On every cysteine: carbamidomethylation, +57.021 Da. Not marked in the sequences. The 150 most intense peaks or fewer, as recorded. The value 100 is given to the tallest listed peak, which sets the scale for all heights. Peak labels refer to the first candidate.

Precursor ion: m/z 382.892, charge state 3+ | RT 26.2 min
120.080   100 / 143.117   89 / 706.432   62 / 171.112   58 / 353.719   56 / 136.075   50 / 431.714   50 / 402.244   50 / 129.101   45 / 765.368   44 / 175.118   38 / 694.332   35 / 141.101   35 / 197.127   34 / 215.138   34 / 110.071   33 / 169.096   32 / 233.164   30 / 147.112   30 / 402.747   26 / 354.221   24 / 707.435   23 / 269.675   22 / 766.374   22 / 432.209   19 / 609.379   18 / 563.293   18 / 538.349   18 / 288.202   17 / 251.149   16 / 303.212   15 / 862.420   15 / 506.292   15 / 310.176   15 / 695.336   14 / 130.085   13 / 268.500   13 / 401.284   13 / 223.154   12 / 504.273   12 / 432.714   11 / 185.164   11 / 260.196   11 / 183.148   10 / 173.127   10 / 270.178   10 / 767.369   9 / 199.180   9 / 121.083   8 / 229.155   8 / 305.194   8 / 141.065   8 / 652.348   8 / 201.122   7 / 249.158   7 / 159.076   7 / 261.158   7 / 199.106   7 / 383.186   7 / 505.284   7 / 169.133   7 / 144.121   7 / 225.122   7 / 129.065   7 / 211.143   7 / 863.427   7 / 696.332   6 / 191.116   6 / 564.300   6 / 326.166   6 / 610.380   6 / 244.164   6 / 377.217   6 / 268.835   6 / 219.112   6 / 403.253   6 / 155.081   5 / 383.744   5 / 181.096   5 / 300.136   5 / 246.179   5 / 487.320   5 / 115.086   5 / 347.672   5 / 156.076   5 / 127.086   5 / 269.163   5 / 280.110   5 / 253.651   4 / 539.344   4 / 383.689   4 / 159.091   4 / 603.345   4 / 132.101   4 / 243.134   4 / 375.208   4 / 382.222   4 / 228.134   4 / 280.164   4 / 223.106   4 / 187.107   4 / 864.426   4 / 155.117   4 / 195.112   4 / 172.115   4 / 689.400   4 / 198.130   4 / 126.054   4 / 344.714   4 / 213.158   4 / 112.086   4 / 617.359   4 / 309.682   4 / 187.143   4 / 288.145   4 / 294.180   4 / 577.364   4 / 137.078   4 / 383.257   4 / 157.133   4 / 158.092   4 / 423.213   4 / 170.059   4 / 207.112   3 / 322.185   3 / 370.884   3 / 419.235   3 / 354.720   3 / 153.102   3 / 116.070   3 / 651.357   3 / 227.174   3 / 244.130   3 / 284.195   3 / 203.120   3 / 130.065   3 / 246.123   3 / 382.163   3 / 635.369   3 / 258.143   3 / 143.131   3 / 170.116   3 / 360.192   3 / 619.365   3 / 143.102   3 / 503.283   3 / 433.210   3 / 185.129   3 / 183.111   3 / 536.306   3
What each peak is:
ion	m/z
y1 +R	175.118
y2 +I	288.202
y3 +L	401.284
y4 2+ +H	269.675
y5 +A	609.379
y5 2+	305.194
y6 +P	706.432
y6 2+	353.719
y7 2+ +P	402.244
y7 3+	268.500
b2 +EL	243.134
y1-NH3	158.092
y6-NH3	689.400
b2-H2O	225.122
b3-H2O	326.166
a2	215.138
prec-NH3 3+	377.217
AHL internal	322.185
PAHL internal	419.235
imm(H)	110.071
imm(R-NH3)	112.086
y7 3+ M+1	268.835
y4 2+ M+1	270.178
y6 2+ M+1	354.221
y6 2+ M+2	354.720
y7 2+ M+1	402.747
y7 2+ M+2	403.253
y5 M+1	610.380
y6 M+1	707.435
Leading candidate: ELTPPAHLIR
Confidence: near certain, 99%
Calculated monoisotopic mass: 1145.6557 Da
Matched intensity: 28%
Bonds covered: 8 of 9

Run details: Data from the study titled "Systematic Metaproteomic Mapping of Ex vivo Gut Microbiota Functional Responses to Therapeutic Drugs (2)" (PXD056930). Sample details: organism: human gut metagenome; material: feces (ex vivo cultured gut microbiota). Proteins were cut into peptides with trypsin. Spectra were acquired by HCD fragmentation; the instrument was Orbitrap Exploris 480.